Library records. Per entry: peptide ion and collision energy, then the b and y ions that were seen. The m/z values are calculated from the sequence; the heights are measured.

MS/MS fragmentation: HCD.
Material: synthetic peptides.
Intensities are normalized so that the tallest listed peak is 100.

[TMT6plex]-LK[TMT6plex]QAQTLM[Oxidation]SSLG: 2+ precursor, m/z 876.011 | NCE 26
189.123 3 y2
343.254 4 b1
363.187 2 y4
510.223 7 y5
564.861 12 b6(2+)
621.403 29 b7(2+)
623.307 2 y6
694.920 61 b8(2+)
700.512 4 b2
738.436 49 b9(2+)
781.952 93 b10(2+)
828.571 4 b3
838.495 100 b11(2+)
899.608 5 b4
1027.666 8 b5
1128.714 5 b6
1241.798 9 b7
1388.834 2 b8

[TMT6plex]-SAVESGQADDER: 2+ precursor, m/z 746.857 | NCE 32
175.119 18 y1
304.162 100 y2
317.202 9 b1
388.239 11 b2
419.188 24 y3
487.308 15 b3
605.253 3 y5
616.350 20 b4
703.382 7 b5
760.404 4 b6
790.333 3 y7
877.365 15 y8
888.462 10 b7
959.500 7 b8
1006.407 9 y9
1074.526 21 b9
1105.476 6 y10
1176.513 11 y11
1189.553 61 b10
1318.596 7 b11

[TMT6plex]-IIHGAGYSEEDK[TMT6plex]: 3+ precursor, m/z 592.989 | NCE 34
246.155 2 y2(2+)
297.202 31 b3(2+)
325.713 68 b4(2+)
343.254 11 b1
361.232 39 b5(2+)
376.276 35 y1
389.742 100 b6(2+)
418.714 1 y5(2+)
456.338 30 b2
471.274 17 b7(2+)
491.303 37 y2
500.245 1 y6(2+)
514.790 17 b8(2+)
579.311 10 b9(2+)
593.397 9 b3
620.345 43 y3
643.833 6 b10(2+)
650.419 6 b4
661.315 2 y10(2+)
701.346 4 b11(2+)
721.456 8 b5
749.388 30 y4
778.477 13 b6
836.420 51 y5
941.541 5 b7
999.483 7 y6
1056.505 13 y7
1127.542 3 y8
1184.563 3 y9

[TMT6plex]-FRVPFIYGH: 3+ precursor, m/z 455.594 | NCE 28
156.077 36 y1
213.098 8 y2
267.173 5 b2(2+)
316.708 2 b3(2+)
367.187 3 y6(2+)
376.162 5 y3
438.768 8 b5(2+)
489.246 3 y4
495.310 16 b6(2+)
576.842 26 b7(2+)
605.353 100 b8(2+)
636.314 2 y5
733.367 5 y6
876.529 3 b5
989.613 4 b6

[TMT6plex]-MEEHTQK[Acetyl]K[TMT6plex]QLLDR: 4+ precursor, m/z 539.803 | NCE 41
175.119 100 y1
290.146 10 y2
361.211 23 b1
378.681 43 b4(2+)
403.230 14 y3
429.205 18 b5(2+)
490.253 57 b2
493.234 3 b6(2+)
501.319 23 y6(2+)
504.946 8 b8(3+)
513.305 2 y10(3+)
516.314 12 y4
547.633 5 b9(3+)
578.287 2 b7(2+)
586.372 23 y7(2+)
619.296 73 b3
644.373 8 y5
650.401 16 y8(2+)
661.364 5 b12(3+)
700.925 22 y9(2+)
756.355 7 b4
769.454 2 y10(2+)
985.461 1 b6

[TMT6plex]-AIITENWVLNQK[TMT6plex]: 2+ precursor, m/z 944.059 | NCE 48
301.207 100 b1
376.276 11 y1
414.291 60 b2
504.334 6 y2
527.375 22 b3
618.377 6 y3
628.423 10 b4
731.461 4 y4
757.466 10 b5
871.509 10 b6
1057.588 1 b7